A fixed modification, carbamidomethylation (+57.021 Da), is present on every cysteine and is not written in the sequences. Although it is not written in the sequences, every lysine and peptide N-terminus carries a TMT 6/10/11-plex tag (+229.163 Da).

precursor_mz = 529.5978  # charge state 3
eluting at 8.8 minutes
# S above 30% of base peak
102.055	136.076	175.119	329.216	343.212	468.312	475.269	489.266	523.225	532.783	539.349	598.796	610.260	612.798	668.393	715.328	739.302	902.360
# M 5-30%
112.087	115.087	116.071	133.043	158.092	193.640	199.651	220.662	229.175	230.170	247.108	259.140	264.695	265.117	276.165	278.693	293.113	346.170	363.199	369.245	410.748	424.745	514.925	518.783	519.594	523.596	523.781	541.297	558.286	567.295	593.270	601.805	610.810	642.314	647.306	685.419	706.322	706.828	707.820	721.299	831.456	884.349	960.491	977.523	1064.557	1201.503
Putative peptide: RVAEYESCSTR
Confidence: confident
Chemical formula: C62[13C]4H108N19[15N]O23S
Mass error: -0.4 ppm
Intensity explained: 74%
Bond coverage: 9 of 10
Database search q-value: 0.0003
Neutral mass: 1585.772 Da
Order taken from the database: V2-A3
What each peak is:
imm. Y	136.076
y5	610.260
b6^2	489.266
b4-17	668.393
b4^2	343.212
y1	175.119
imm. E	102.055
y6	739.302
b3-17	539.349
b7^2	532.783
y7	902.360
b2-17	468.312
b8^2	612.798
y4	523.225
y3	363.199
imm. C(cam)	133.043
prec-18^3	523.596
y1-17	158.092
b1^2	193.640
imm. R-17	112.087
b5^2	424.745
b5-17	831.456
b9-18^2	647.306
b3^2	278.693
b10^2	706.828
b4	685.419
y2	276.165
y6-18	721.299
b7-18^2	523.781
int EY-28	265.117
y10	1201.503
y3-17	346.170
y2-17	259.140
y7-18	884.349
b7	1064.557
tag ion	230.170
b6-17	960.491
int EY	293.113
b6	977.523

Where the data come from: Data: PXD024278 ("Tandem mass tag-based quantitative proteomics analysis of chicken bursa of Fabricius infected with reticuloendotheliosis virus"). The biological material was derived from Gallus gallus. Sample details: strain: specific-pathogen-free chicken; material: bursa of Fabricius; fraction: 8. Digestion was done with trypsin. Instrument used: Q Exactive Plus. Fragmentation used: HCD.